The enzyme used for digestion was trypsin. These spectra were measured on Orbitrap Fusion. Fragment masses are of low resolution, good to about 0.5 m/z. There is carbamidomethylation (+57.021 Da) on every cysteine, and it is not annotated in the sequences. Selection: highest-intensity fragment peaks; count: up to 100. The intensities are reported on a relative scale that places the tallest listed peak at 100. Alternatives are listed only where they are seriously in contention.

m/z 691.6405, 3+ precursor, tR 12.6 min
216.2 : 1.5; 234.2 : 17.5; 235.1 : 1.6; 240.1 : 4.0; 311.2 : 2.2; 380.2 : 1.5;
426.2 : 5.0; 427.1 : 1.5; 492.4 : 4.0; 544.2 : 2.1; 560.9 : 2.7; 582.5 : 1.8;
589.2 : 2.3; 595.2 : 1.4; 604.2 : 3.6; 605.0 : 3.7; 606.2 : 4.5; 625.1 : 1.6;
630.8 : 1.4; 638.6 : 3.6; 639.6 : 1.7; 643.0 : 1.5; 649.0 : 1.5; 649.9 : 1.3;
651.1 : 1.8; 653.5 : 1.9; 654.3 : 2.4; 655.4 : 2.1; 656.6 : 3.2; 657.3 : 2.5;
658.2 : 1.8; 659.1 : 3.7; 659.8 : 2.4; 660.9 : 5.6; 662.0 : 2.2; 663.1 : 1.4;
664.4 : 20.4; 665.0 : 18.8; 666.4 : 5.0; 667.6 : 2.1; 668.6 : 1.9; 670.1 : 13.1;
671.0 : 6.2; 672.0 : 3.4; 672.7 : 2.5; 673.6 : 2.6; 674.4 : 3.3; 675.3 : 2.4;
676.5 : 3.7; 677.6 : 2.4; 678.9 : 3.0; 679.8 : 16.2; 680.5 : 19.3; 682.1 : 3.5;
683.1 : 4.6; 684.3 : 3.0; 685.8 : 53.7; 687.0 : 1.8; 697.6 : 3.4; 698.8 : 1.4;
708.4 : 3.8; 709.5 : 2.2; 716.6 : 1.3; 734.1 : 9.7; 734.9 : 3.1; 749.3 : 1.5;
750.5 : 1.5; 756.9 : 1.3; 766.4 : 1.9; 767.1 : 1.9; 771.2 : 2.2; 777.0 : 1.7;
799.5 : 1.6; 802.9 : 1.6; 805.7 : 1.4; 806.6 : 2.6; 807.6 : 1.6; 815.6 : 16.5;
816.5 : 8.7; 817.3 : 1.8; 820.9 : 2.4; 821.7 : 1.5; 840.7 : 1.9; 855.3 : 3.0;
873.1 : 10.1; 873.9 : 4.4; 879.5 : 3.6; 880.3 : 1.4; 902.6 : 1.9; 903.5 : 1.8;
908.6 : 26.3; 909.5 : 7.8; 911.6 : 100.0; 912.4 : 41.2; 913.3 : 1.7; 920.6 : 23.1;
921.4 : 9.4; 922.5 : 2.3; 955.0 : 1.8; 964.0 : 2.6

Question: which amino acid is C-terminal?
Lysine [K].

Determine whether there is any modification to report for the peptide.
Yes. Mods: oxidation on M10.

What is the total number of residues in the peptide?
A total of 17 residues.

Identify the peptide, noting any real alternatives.
EQADYCVSHM(+15.99)KPYVDSK [confident, 99%]

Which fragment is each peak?
234.2 y2+ | 240.1 b2-H2O+ | 426.2 b4-H2O+ | 427.1 b4-H2O+ iso1 | 492.4 y8++ | 560.9 y9++ | 589.2 b5-H2O+ | 685.8 precursor-H2O+++ | 708.4 y6+ | 709.5 y6+ iso1 | 734.1 y12++ | 815.6 y13++ | 873.1 y14++ | 908.6 y15++ | 911.6 b15-H2O++ | 920.6 b15++

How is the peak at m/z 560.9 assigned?
m/z 560.9 is labelled y9++, which refers to the last 9 residues (HMKPYVDSK), charge 2+.

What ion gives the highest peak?
For m/z 911.6, the assignment is b15-H2O++: the first 15 residues (EQADYCVSHMKPYVD), charge 2+ after loss of water.

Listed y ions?
y2, y6, y8, y9, y12, y13, y14 and y15.